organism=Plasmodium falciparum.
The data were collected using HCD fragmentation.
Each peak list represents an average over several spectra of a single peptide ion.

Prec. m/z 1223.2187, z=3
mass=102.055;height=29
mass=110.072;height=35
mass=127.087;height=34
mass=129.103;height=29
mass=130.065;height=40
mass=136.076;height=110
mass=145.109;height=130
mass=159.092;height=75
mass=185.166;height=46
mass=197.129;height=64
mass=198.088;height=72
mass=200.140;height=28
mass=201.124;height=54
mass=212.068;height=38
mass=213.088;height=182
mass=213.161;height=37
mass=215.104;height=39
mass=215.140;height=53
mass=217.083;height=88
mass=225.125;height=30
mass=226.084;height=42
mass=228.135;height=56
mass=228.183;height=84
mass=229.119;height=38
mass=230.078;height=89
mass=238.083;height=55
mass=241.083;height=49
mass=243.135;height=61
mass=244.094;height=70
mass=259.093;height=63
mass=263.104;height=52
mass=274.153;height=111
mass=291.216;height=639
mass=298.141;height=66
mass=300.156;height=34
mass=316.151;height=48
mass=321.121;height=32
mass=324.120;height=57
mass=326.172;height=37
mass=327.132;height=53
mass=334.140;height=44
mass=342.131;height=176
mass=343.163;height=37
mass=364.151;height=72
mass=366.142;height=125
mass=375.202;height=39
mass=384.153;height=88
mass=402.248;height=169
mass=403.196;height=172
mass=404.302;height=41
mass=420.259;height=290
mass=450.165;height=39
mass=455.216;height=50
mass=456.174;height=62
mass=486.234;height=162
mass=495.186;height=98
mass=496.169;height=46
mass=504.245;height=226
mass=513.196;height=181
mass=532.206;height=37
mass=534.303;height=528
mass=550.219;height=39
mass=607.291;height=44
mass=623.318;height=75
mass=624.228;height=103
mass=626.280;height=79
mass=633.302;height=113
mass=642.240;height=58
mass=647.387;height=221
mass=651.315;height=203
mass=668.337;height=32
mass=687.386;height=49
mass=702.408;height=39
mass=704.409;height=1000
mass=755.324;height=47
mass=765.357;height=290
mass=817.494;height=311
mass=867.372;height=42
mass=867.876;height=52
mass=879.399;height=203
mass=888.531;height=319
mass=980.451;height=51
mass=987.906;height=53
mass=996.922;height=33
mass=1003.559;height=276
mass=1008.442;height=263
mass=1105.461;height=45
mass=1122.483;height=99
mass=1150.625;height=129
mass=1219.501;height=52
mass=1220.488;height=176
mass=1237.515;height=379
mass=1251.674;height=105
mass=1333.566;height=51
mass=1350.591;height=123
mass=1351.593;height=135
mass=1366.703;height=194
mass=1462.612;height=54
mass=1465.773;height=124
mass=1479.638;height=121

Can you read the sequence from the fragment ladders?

Precursor m/z = 1223.2187, charge = 3+, neutral mass = 3666.634 Da.

Take water plus a proton (19.018) as the start and read the y series from the C-terminus:
y1 291.216: +272.198 = K(+144.10)
y2 420.259: +129.043 = E
y3 534.303: +114.044 = N
y4 647.387: +113.084 = L/I
y5 704.409: +57.022 = G
y6 817.494: +113.085 = L/I
y7 888.531: +71.037 = A
y8 1003.559: +115.028 = D
y9 1150.625: +147.066 = F
y10 1251.674: +101.049 = T
y11 1366.703: +115.029 = D
y12 1465.773: +99.070 = V
Subtract the last y ion from the whole peptide (MH+): 2201.87 = a gap, left open

Start at 1.007 (a proton) and follow the b series from the N-terminus:
b1 274.153: +273.146 = E with the terminal +144.10
b2 403.196: +129.043 = E
b3 504.245: +101.049 = T
b4 651.315: +147.070 = F
b5 765.357: +114.042 = N
b6 879.399: +114.042 = N
b7 1008.442: +129.043 = E
b8 1122.483: +114.041 = N
b9 1237.515: +115.032 = D
b10 1350.591: +113.076 = L/I
b11 1479.638: +129.047 = E

From b 1479.638, y 1465.773 and the neutral mass: 723.24 = a gap, left open

These steps get as far as [+144.1021]-EETFNNENDLE<723.24>VDTFDALGLNEK[+144.1021], leaving the gaps open. L is written for L/I.

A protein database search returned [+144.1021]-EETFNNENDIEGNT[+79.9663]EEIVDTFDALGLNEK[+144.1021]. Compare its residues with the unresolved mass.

Gap 723.24 -> GNT[+79.9663]EEI (723.248)
Total: 3666.634 Da calculated, 3666.634 Da from the precursor.

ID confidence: near certain, 99%
Ion assignments:
- y5, 704.409
- y1, 291.216
- y3, 534.303
- b9, 1237.515
- y7, 888.531
- y6, 817.494
- b5, 765.357
- y2, 420.259
- y8, 1003.559
- b7, 1008.442
- b3, 504.245
- y4, 647.387
- b4, 651.315
- b6, 879.399
- y11, 1366.703
- b9-NH3, 1220.488
- b2, 403.196
- y2-H2O, 402.248
- b3-H2O, 486.234
- b10 M+1, 1351.593
- cleaved tag, 145.109
- y9, 1150.625
- y12, 1465.773
- b10, 1350.591
- b11, 1479.638
- b4-H2O, 633.302
- b1, 274.153
- y10, 1251.674
- b8, 1122.483
- int ND, 230.078
- int DT, 217.083
- a4, 623.318
- int DTF, 364.151
- int NE, 244.094
- int VDT-H2O, 298.141
- int EE, 259.093
- int IE, 243.135
- int LN, 228.135
- int DI-CO, 201.124
- b11-NH3, 1462.612
- int IE-CO, 215.140
- b9-H2O, 1219.501
- int FD, 263.104
- a7, 980.451
- b10-NH3, 1333.566
- int EE-H2O, 241.083
- y5-NH3, 687.386
- int VDT, 316.151
- int IV-CO, 185.166
- b8-NH3, 1105.461
- int FDA, 334.140
- int NE-H2O, 226.084
- int VD, 215.104
- a2, 375.202
- int DI, 229.119
- int IV, 213.161
- int NDI, 343.163
- int IEG, 300.156
- int IE-H2O, 225.125
- imm. E, 102.055
- int LN-CO, 200.140